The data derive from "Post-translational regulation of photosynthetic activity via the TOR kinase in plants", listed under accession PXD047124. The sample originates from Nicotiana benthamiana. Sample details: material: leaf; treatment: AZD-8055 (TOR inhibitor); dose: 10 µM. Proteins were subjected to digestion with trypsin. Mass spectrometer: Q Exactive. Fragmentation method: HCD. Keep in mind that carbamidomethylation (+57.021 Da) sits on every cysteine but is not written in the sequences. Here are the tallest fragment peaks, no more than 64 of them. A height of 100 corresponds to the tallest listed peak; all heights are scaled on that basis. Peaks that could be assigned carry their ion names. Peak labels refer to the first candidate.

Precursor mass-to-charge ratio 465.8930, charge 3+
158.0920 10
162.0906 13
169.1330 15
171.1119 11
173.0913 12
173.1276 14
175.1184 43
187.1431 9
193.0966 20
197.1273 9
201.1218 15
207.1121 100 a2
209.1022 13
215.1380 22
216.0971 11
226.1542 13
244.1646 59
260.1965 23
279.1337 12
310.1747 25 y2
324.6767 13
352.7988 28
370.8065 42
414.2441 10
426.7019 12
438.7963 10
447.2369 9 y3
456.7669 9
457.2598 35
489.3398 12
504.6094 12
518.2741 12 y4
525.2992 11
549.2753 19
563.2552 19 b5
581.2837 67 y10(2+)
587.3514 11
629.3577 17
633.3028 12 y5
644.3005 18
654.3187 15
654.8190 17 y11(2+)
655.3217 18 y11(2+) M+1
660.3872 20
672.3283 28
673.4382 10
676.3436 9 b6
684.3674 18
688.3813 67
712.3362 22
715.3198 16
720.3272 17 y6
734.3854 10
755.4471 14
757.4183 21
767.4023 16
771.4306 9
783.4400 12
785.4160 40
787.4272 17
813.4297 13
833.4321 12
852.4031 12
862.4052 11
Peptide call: SFGRDISDAHYK - confident, 99%
Mods: none
Monoisotopic mass: 1394.6579 Da
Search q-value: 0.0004
Observed mass: 1394.657 Da
Order not shown by the fragments: G3-D5, Y11-K12